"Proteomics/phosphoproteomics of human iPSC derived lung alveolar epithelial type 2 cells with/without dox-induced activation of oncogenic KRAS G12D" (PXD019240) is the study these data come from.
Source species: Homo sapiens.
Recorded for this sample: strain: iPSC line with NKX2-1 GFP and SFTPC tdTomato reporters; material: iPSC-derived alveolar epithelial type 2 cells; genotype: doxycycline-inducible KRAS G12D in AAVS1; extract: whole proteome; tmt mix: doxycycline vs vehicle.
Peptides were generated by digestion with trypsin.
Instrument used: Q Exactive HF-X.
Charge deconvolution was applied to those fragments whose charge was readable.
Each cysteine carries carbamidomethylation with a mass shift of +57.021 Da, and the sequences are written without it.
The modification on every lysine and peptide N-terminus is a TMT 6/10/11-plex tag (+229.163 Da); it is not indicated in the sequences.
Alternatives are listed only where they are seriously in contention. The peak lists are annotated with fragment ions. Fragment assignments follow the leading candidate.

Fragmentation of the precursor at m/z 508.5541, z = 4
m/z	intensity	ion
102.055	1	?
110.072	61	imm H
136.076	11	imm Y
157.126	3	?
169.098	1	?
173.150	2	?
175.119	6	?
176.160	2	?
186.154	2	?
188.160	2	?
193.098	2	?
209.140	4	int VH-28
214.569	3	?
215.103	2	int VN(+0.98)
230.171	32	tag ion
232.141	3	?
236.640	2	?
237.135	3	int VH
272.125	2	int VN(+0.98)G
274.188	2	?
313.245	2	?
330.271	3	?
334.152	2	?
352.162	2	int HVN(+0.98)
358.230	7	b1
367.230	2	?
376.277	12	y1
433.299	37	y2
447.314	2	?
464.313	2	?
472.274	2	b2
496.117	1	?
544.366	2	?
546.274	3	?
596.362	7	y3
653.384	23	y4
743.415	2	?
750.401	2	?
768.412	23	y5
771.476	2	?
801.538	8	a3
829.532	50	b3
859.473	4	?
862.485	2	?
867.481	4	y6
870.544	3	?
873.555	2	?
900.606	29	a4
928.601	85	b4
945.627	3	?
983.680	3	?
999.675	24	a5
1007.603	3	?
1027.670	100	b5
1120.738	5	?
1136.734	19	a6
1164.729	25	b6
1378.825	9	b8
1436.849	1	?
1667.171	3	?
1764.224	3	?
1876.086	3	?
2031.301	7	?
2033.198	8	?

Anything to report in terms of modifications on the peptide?
Yes, specifically deamidation on N8.

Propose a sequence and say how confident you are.
QNKVVHVN(+0.98)GYGK (0.99)

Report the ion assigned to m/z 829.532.
Ion: b3. m/z: 829.532. Corresponds to the first 3 residues (QNK), charge 1+.

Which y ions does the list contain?
y1, y2, y3, y4, y5 and y6.

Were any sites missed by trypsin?
1 missed: after K3.

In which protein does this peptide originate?
Dihydrolipoyl dehydrogenase, mitochondrial (DLD, P09622), residues 144 to 155.